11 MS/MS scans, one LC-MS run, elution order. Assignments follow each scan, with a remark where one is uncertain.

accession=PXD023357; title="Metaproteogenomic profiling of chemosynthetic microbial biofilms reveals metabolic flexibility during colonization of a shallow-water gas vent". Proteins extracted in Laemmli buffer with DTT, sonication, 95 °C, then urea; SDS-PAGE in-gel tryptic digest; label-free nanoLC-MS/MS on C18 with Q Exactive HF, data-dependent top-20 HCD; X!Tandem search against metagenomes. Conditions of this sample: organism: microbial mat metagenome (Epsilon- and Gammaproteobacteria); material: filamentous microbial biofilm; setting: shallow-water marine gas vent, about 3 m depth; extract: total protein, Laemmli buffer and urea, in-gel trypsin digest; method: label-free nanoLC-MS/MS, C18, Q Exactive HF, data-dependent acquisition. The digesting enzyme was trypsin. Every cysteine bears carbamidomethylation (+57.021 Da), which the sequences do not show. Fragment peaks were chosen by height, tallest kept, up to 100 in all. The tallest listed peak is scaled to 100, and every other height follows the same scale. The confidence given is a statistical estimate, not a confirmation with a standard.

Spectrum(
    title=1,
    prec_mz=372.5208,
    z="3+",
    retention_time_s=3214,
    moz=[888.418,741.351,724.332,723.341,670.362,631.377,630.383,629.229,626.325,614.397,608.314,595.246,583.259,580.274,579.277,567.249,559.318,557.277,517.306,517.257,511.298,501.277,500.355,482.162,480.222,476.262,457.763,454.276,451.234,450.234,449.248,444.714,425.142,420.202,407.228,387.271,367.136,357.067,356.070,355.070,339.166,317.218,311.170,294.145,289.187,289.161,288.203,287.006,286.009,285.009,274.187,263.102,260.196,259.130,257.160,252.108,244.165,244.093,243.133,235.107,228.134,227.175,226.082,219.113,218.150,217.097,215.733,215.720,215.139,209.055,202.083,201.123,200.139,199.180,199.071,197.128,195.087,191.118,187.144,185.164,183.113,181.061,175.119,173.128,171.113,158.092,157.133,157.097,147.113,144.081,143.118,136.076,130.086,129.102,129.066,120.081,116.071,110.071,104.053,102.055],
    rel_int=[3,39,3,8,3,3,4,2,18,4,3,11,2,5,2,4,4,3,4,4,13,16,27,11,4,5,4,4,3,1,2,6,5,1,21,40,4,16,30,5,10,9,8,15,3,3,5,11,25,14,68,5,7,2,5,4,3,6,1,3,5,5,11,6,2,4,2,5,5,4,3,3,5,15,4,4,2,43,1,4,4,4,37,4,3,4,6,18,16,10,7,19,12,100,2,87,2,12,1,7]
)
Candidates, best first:
  GVAFDDGHGIK (99%)
Modifications: none
Calculated mass: 1114.5407 Da
Bond coverage: 9 of 10
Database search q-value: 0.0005
Matched peaks: imm. H 110.071, imm. F 120.081, a2 129.102, y1-NH3 130.086, y1 147.113, b2 157.097, a3 200.139, b3 228.134, int(GHG) 252.108, y2 260.196, y3 317.218, int(DGHG) 367.136, int(DDGH) 425.142, y8^2 444.714, y4 454.276, y5 511.298, y6-H2O 608.314, y6 626.325, y7-H2O 723.341, y7-NH3 724.332, y7 741.351, y8 888.418

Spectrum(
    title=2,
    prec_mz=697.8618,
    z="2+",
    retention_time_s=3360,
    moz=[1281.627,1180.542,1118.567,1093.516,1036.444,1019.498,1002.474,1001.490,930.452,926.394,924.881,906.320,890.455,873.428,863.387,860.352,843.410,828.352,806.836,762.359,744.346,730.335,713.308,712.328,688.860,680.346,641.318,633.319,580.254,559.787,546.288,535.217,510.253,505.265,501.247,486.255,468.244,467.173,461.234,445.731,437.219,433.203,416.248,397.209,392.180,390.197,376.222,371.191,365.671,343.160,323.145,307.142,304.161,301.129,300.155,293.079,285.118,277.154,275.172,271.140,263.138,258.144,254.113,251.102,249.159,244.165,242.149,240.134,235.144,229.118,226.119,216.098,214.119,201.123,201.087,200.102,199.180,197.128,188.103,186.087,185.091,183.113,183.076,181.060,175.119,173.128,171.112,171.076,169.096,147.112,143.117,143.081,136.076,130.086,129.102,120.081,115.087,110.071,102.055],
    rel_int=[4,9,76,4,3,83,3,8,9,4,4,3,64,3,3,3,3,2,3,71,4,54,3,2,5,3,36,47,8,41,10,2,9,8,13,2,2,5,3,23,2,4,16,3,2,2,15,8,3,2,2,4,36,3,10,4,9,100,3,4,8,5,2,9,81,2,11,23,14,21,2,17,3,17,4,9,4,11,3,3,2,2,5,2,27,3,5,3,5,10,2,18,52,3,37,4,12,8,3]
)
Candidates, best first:
  LYVEKESLEER (99%)
Modifications: none
Calculated mass: 1393.7089 Da
Bond coverage: 10 of 10
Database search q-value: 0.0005
Matched peaks: imm. E 102.055, imm. Y 136.076, int(SL-CO) 173.128, y1 175.119, int(SL-H2O) 183.113, int(SL) 201.123, int(VE) 229.118, int(YV-CO) 235.144, int(EK-H2O) 240.134, a2 249.159, int(EK) 258.144, int(YV) 263.138, b2 277.154, y2 304.161, b3 376.222, int(YVE) 392.180, y3 433.203, y7-NH3^2 437.219, y7^2 445.731, int(VEKE) 486.255, y8-H2O^2 501.247, b4 505.265, y8^2 510.253, y4 546.288, y9^2 559.787, y5 633.319, y10^2 641.318, precursor-H2O^2 688.860, y6-H2O 744.346, y6 762.359, y7-NH3 873.428, y7 890.455, y8-H2O 1001.490, y8-NH3 1002.474, y8 1019.498, y9 1118.567, y10 1281.627

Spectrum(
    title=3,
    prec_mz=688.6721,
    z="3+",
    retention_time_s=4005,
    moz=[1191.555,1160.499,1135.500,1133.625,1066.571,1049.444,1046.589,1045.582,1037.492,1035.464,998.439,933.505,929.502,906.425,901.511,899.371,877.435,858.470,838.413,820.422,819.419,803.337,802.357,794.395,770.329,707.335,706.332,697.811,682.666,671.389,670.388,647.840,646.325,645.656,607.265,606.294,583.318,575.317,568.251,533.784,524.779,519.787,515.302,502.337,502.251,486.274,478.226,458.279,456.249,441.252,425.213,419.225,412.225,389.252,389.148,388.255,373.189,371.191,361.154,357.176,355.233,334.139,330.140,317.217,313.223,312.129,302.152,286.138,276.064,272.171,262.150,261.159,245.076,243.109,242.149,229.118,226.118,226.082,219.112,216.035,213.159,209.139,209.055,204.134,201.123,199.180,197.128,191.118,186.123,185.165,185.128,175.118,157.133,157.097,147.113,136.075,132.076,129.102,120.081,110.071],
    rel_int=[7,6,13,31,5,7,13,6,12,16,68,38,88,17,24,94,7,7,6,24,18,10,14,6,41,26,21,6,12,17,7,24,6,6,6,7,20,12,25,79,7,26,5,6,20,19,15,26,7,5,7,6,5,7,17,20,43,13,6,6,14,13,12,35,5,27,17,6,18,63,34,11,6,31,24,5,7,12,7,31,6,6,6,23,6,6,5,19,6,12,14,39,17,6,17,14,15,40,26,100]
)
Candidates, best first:
  ERGITIATSHVEYESDTR (98%)
Modifications: none
Calculated mass: 2062.9920 Da
Bond coverage: 9 of 17
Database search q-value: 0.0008
Matched peaks: imm. H 110.071, imm. Y 136.075, y1 175.118, int(TSHV) 425.213, y4 478.226, b10-H2O^2 524.779, b10^2 533.784, y9^2 568.251, b11^2 583.318, y5 607.265, y17^3 645.656, b12^2 647.840, b6 670.388, precursor-H2O^3 682.666, y12^2 697.811, y6 770.329, y7 899.371, a9 901.511, b9 929.502, y8 998.439, y9 1135.500

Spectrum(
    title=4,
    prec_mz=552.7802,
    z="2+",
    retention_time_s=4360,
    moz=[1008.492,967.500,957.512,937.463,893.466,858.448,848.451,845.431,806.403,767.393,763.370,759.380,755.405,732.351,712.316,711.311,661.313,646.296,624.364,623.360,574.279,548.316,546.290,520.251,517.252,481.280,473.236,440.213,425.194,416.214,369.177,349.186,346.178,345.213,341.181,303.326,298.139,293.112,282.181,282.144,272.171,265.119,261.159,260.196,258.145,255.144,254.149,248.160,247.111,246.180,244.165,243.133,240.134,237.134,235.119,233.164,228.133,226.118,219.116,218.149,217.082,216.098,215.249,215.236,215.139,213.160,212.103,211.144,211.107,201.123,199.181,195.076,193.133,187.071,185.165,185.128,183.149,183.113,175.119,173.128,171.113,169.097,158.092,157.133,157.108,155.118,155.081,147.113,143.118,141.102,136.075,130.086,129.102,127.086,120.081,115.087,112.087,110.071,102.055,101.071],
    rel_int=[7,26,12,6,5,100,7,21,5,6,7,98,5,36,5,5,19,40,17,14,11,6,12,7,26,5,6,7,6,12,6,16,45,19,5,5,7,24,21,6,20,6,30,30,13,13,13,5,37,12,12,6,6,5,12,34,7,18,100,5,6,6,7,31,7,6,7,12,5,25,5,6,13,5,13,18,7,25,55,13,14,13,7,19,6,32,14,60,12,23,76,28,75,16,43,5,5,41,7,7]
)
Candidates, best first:
  M[Oxidation]VVIEMNPR (99%)
Modifications: oxidation on M1
Calculated mass: 1103.5467 Da
Bond coverage: 7 of 8
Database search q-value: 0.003
Matched peaks: imm. E 102.055, imm. R-NH3 112.087, y1-H2O 157.108, y1-NH3 158.092, y1 175.119, b2-CH4SO 183.113, a2 219.116, b2 247.111, y2-NH3 255.144, y2 272.171, b3-CH4SO 282.181, b3 346.178, y4 517.252, y5 646.296, y6 759.380, y7 858.448, y8 957.512

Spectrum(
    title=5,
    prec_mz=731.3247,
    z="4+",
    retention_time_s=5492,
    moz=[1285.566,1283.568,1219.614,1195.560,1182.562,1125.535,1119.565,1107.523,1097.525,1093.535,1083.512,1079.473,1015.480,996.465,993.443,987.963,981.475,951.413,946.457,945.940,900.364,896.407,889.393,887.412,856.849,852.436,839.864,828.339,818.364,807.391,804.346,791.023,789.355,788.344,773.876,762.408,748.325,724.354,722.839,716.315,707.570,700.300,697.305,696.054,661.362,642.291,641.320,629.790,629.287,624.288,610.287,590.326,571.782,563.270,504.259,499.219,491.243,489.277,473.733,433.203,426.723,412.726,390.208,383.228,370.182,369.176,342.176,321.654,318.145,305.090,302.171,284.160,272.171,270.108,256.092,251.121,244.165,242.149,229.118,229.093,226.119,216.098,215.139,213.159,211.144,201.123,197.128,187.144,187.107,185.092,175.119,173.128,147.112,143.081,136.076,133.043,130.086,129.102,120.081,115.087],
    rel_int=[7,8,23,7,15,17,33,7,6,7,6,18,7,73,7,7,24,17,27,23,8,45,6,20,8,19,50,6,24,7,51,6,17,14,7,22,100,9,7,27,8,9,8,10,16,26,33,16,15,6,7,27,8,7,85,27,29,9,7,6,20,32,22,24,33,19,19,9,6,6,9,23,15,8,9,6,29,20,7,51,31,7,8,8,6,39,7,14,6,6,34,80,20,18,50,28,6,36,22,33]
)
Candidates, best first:
  AAPQMREPIESGCPDGFQYM[Oxidation]HPTMR (99%)
Modifications: oxidation on M20
Calculated mass: 2921.2717 Da
Bond coverage: 11 of 24
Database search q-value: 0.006
Matched peaks: a2 115.087, imm. F 120.081, imm. C(cam) 133.043, imm. Y 136.076, b2 143.081, y1 175.119, int(PDG) 270.108, int(SGC) 305.090, y12^3 499.219, y4 504.259, y10-CH4SO^2 610.287, y5-NH3 624.288, y5 641.320, y10^2 642.291, y6-CH4SO 724.354, y12^2 748.325, y13^2 828.339, b16-H2O^2 839.864, y14^2 856.849, y7-CH4SO 887.412, y15^2 900.364, y7 951.413, y8-CH4SO 1015.480, y8 1079.473, y10 1283.568

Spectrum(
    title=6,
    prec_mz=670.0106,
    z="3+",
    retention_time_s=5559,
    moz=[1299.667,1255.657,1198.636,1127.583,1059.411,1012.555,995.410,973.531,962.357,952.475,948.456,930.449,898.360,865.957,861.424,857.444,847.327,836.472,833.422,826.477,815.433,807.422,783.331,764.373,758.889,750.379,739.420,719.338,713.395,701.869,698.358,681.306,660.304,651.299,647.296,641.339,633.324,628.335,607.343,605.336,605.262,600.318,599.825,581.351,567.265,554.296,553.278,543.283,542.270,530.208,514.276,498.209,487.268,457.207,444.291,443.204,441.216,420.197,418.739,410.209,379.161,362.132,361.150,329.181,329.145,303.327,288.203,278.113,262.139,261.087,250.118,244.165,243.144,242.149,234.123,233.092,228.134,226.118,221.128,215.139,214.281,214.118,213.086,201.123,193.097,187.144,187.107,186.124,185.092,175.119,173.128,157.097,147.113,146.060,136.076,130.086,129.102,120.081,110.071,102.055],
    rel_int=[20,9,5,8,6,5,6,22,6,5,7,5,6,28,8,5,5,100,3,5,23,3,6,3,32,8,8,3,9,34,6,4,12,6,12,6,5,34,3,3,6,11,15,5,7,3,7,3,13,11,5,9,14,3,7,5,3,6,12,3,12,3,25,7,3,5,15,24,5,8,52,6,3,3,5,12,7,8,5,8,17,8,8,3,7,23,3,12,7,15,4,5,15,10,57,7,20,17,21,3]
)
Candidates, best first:
  NYTLNFGPQHPSAHGVLR (99%)
Modifications: none
Calculated mass: 2007.0075 Da
Bond coverage: 13 of 17
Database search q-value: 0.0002
Matched peaks: imm. H 110.071, imm. F 120.081, int(GV-CO) 129.102, imm. Y 136.076, int(GV) 157.097, y1 175.119, int(PS) 185.092, int(TL-CO) 187.144, int(TL) 215.139, int(PQ) 226.118, int(LN) 228.134, a2 250.118, b2-NH3 261.087, b2 278.113, y2 288.203, int(TLN) 329.181, b3-H2O 361.150, b3-NH3 362.132, b3 379.161, y8^2 418.739, int(GPQH) 420.197, y4 444.291, y9^2 487.268, y5 581.351, y11^2 599.825, y12^2 628.335, y13^2 701.869, y7 739.420, y14-NH3^2 750.379, y14^2 758.889, y15^2 815.433, y8 836.472, y16-NH3^2 857.444, y16^2 865.957, y9 973.531, y11 1198.636, y12 1255.657

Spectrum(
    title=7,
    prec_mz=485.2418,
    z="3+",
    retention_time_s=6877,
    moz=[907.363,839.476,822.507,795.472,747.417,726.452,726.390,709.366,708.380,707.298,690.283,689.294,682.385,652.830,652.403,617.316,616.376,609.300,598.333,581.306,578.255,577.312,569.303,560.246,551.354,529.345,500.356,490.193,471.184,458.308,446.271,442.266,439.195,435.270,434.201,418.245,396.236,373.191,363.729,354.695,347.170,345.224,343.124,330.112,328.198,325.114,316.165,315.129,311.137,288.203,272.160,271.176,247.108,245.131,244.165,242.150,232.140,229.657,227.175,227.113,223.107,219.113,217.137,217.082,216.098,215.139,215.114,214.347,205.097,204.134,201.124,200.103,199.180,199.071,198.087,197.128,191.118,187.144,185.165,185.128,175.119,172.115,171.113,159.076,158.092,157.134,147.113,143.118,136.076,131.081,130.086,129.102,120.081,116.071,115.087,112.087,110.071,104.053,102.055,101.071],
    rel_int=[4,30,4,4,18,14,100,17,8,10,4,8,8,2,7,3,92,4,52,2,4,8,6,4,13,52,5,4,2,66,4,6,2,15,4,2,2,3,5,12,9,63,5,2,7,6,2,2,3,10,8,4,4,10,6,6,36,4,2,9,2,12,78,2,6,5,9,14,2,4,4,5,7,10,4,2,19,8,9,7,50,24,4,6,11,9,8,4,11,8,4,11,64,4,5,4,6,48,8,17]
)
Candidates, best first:
  FAQSGSEMSALLGR (99%)
Modifications: none
Calculated mass: 1452.7031 Da
Bond coverage: 11 of 13
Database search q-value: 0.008
Matched peaks: imm. Q 101.071, imm. E 102.055, imm. M 104.053, imm. R-NH3 112.087, imm. F 120.081, int(SA-CO) 131.081, int(LG-CO) 143.118, int(AL-CO) 157.134, y1-NH3 158.092, int(SA) 159.076, int(LG) 171.113, y1 175.119, int(AL) 185.128, a2 191.118, int(QS-H2O) 198.087, int(SE-H2O) 199.071, int(LL-CO) 199.180, int(AQ) 200.103, y2-NH3 215.114, int(QS) 216.098, int(SE) 217.082, b2 219.113, int(LL) 227.175, y4^2 229.657, y2 232.140, int(SAL) 272.160, y3-NH3 328.198, y3 345.224, b3 347.170, b4 434.201, y4 458.308, y5 529.345, b6-H2O 560.246, b6 578.255, y12-H2O^2 609.300, y6 616.376, b7-H2O 689.294, b7 707.298, y7 747.417, b9-H2O 907.363

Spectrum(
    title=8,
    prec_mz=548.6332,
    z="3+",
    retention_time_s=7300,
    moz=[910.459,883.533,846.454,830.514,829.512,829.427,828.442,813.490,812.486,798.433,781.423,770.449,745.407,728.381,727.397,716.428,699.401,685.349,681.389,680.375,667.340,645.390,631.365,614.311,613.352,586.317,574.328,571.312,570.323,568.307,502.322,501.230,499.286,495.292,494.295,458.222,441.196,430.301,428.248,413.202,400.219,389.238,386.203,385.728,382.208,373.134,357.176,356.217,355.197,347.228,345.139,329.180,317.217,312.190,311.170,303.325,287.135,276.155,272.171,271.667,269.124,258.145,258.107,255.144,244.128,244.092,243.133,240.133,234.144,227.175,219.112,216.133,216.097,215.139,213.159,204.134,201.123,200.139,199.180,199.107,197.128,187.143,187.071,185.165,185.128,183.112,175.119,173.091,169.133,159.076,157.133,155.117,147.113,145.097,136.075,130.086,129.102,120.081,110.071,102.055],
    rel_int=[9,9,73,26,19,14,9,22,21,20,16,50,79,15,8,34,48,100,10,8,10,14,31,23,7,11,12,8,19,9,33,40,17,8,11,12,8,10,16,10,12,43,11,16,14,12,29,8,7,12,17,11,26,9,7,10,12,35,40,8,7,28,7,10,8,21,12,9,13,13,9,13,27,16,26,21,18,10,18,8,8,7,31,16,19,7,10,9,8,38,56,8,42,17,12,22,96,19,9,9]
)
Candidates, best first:
  ALKDAADLTNELLEK (99%)
Modifications: none
Calculated mass: 1642.8778 Da
Bond coverage: 12 of 14
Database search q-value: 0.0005
Matched peaks: imm. E 102.055, y1-H2O 129.102, y1-NH3 130.086, y1 147.113, a2 157.133, b2 185.128, int(DAA) 258.107, y2-H2O 258.145, y2 276.155, int(LTN-H2O) 311.170, int(LTN) 329.180, int(TNE) 345.139, int(ELL) 356.217, int(NEL) 357.176, int(DAAD) 373.134, int(KDAA) 386.203, y3 389.238, b4 428.248, int(LTNE) 458.222, b5 499.286, y4 502.322, b6 570.323, y5-H2O 613.352, y5 631.365, b7-H2O 667.340, b7 685.349, y6-H2O 727.397, y6-NH3 728.381, y6 745.407, b8 798.433, y7-H2O 828.442, y7-NH3 829.427, y7 846.454

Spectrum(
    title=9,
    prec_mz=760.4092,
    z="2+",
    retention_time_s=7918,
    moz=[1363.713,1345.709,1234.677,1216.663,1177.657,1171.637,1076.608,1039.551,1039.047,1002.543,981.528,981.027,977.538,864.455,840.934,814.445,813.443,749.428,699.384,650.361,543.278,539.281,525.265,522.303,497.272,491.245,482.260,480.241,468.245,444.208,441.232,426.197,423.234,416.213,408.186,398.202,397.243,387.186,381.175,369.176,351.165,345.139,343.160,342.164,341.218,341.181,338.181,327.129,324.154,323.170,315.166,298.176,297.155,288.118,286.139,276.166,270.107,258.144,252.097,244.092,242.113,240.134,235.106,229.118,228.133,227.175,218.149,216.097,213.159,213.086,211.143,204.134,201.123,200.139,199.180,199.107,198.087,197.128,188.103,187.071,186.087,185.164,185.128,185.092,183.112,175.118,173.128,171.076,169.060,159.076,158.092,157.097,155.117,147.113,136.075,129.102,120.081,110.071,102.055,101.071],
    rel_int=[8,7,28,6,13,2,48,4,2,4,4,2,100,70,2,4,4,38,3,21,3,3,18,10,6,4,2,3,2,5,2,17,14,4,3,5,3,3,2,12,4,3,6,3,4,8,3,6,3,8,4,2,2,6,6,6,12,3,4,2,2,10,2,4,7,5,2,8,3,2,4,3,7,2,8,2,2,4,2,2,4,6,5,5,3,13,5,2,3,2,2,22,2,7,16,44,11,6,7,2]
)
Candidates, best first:
  GVEGTVIDVQVFTR (99%)
Modifications: none
Calculated mass: 1518.8042 Da
Bond coverage: 12 of 13
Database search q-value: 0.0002
Matched peaks: imm. Q 101.071, imm. E 102.055, imm. F 120.081, a2 129.102, b2 157.097, y1-NH3 158.092, int(GT) 159.076, int(EG-H2O) 169.060, int(TV-CO) 173.128, y1 175.118, int(TV-H2O) 183.112, int(VI-CO) 185.164, int(EG) 187.071, int(VQ-CO) 200.139, int(TV) 201.123, int(VI) 213.159, int(VQ) 228.133, int(VE) 229.118, a3 258.144, int(EGT-H2O) 270.107, y2 276.166, b3 286.139, int(EGT) 288.118, a4 315.166, b4 343.160, int(VEGT) 387.186, a5 416.213, y3 423.234, b5-H2O 426.197, b5 444.208, y4 522.303, b6-H2O 525.265, b6 543.278, y5 650.361, y6 749.428, y7 864.455, y8 977.538, y9 1076.608, y10 1177.657, y11-H2O 1216.663, y11 1234.677, y12 1363.713

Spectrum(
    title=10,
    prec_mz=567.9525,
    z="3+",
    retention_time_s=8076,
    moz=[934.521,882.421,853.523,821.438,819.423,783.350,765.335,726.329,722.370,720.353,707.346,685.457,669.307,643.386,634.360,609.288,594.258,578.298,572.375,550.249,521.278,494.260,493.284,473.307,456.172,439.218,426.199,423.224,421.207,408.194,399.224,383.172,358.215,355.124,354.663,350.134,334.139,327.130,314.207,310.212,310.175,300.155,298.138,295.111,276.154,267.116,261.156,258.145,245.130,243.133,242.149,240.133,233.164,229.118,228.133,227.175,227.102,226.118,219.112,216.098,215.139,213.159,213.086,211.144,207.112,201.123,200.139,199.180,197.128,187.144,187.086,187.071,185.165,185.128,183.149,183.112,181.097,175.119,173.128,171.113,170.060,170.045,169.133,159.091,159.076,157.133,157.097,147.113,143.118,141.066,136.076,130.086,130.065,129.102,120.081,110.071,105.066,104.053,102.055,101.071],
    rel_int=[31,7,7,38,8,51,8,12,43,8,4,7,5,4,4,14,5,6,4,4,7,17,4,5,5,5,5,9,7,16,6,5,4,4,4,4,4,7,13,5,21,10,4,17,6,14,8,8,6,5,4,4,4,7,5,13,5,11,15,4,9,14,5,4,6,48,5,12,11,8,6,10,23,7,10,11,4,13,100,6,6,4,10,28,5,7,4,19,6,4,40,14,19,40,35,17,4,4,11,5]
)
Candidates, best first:
  YMILLGEVGGTEEYK (50%)
  YMLLLGEVGGTEEYK (50%)
The sequence fits with Ile and with Leu.
Matched peaks, assuming the first: imm. E 102.055, imm. M 104.053, y1-H2O 129.102, y1-NH3 130.086, imm. Y 136.076, y1 147.113, int(GGT) 216.098, a2 267.116, b2 295.111, int(LGE) 300.155, y2 310.175, y6-H2O^2 354.663, int(MIL) 358.215, y7-H2O^2 383.172, int(LGEV) 399.224, b3 408.194, y3-H2O 421.207, y3 439.218, a4 493.284, b4 521.278, y4-H2O 550.249, b5 634.360, y5 669.307, y6 726.329, y7-H2O 765.335, y7 783.350, y8 882.421

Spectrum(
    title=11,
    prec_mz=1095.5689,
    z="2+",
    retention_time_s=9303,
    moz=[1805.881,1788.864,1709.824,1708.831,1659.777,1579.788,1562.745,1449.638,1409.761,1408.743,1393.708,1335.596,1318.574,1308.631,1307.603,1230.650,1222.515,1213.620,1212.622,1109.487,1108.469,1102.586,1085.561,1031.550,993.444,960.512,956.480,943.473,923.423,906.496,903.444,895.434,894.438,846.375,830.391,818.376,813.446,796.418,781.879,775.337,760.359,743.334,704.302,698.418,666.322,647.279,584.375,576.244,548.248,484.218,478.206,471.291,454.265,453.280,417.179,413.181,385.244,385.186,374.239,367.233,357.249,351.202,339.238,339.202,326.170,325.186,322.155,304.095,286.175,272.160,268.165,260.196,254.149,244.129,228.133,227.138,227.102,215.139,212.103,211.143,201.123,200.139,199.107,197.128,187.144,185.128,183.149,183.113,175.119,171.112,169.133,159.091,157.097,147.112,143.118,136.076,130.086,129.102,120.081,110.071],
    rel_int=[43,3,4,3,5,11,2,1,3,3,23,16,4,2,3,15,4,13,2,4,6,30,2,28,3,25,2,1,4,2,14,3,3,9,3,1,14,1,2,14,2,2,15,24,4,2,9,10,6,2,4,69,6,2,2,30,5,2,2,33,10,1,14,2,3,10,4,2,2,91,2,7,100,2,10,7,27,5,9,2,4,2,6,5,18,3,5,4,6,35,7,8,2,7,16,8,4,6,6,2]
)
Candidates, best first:
  AVTIPEWYQAAFDNLPNLK (99%)
Modifications: none
Calculated mass: 2189.1157 Da
Bond coverage: 17 of 18
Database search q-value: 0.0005
Matched peaks: imm. F 120.081, y1-H2O 129.102, y1-NH3 130.086, imm. Y 136.076, a2 143.118, y1 147.112, imm. W 159.091, b2 171.112, int(VT-H2O) 183.113, int(IP-CO) 183.149, int(TI-CO) 187.144, int(TI-H2O) 197.128, int(PE-CO) 199.107, int(NL-CO) 200.139, int(VT) 201.123, int(IP) 211.143, int(PN) 212.103, int(TI) 215.139, int(PE) 227.102, int(NL) 228.133, b3-H2O 254.149, y2 260.196, b3 272.160, int(NLP) 325.186, a4 357.249, b4-H2O 367.233, y3 374.239, b4 385.244, int(PEW) 413.181, y4-H2O 453.280, y4-NH3 454.265, y4 471.291, int(WYQ) 478.206, int(PEWY) 576.244, y5 584.375, y6 698.418, int(PEWYQ) 704.302, int(PEWYQA) 775.337, y13-NH3^2 781.879, y7-NH3 796.418, y7 813.446, y15-H2O^2 894.438, y15^2 903.444, y8 960.512, y9 1031.550, y10-NH3 1085.561, y10 1102.586, y11-NH3 1213.620, y11 1230.650, y12 1393.708, y13 1579.788, y14 1708.831, y14 isotope 1709.824, y15-NH3 1788.864, y15 1805.881